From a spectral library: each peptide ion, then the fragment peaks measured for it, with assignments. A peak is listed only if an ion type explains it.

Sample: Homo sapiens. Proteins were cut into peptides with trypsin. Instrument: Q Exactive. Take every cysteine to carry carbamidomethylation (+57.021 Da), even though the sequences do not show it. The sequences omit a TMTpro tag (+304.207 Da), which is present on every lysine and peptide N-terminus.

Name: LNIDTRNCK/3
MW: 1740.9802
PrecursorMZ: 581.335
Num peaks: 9
305.212 5 cleaved tag
390.303 3 a1
418.300 8 b1
451.320 5 y1
491.772 12 y5²⁺
532.341 8 b2
645.426 3 b3
725.393 3 y3
760.452 100 b4
Confidence: very strong

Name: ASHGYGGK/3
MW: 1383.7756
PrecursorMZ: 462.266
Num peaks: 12
329.186 9 b4²⁺
376.247 21 b1
435.289 7 a2
445.269 7 b2-H2O
451.320 9 y1
508.341 19 y2
565.364 100 y3
582.333 4 b3-H2O
600.342 9 b3
657.365 8 b4
728.426 31 y4
785.448 35 y5
Confidence: very strong